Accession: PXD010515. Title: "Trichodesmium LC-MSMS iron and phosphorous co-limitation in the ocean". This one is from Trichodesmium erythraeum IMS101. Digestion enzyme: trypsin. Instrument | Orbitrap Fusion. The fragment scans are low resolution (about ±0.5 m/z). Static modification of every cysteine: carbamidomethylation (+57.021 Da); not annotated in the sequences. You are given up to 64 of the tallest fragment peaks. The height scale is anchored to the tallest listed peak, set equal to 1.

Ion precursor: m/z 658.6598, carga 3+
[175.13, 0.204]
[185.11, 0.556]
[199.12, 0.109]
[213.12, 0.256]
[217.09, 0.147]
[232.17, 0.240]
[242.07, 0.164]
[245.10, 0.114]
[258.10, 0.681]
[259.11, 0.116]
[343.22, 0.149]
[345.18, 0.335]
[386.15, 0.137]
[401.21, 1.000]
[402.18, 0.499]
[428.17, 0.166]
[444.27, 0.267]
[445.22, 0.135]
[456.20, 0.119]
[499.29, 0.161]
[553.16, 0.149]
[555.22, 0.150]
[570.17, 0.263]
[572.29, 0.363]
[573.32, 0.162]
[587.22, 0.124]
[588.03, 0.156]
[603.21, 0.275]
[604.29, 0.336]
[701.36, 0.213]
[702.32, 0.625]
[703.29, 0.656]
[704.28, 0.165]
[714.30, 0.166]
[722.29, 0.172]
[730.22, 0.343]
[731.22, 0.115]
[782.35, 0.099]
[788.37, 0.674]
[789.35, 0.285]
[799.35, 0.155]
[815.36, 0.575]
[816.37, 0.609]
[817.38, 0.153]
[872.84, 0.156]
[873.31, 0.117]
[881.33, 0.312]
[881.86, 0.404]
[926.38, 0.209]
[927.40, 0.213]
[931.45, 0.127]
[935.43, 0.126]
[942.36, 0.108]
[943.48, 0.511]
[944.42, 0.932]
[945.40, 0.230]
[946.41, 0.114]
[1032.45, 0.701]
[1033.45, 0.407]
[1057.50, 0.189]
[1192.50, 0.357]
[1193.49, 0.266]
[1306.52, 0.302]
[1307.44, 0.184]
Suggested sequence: IVFGNHNCPFSEQVIGR [confident, 99%]
Calculated mass: 1972.9578 Da
Precursor error: -0.1 ppm
Intensity explained: 39%
Bonds covered: 13 of 16
Organism: Trichodesmium erythraeum
Order not fixed by the main ion series: I1-V2, F3-N5
Matched peaks: 175.13 y1 | 185.11 a2 | 213.12 b2 | 232.17 y2 | 345.18 y3 | 444.27 y4 | 572.29 y5 | 573.32 y5 13C | 701.36 y6 | 722.29 y12++ | 782.35 b7 | 788.37 y7 | 789.35 y7 13C | 815.36 b14++ | 881.86 y15++ | 935.43 y8 | 942.36 b8 | 1032.45 y9 | 1033.45 y9 13C | 1192.50 y10 | 1193.49 y10 13C | 1306.52 y11 | 1307.44 y11 13C